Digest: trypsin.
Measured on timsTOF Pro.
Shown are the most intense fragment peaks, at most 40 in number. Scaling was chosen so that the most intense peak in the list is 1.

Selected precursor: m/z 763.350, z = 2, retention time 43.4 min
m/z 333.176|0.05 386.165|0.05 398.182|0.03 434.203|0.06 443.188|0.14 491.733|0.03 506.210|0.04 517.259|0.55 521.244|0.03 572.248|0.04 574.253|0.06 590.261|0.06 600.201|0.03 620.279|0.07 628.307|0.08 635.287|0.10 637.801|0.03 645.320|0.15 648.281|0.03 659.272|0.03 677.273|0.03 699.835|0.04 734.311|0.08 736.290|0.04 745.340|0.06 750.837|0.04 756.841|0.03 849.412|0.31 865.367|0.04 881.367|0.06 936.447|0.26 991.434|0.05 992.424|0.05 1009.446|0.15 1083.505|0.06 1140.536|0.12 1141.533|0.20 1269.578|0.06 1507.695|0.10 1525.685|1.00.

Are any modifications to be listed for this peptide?
Yes (deamidation on Q5).

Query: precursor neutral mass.
The expression (m/z − 1.00728) × 2 evaluates to 1524.685 Da.

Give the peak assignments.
{"1525.685": "prec", "517.259": "y5", "849.412": "y8", "936.447": "y9", "645.320": "y6", "1009.446": "b11", "443.188": "b6", "1140.536": "y11", "635.287": "y12++", "734.311": "b9", "1083.505": "y10", "881.367": "b10", "1269.578": "y12", "590.261": "b7", "992.424": "b11-NH3", "333.176": "y3", "386.165": "b5", "991.434": "b11-H2O", "572.248": "b7-H2O", "659.272": "b8-H2O"}

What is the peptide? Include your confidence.
GAGAQ(+0.98)GFSGFQPSDAK
ID confidence: 99%
Lower-ranked matches: n/a

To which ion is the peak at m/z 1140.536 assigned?
m/z 1140.536: y11, the last 11 residues (GFSGFQPSDAK), charge 1+.

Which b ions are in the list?
b5, b6, b7, b9, b10 and b11.

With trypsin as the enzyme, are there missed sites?
No site was missed.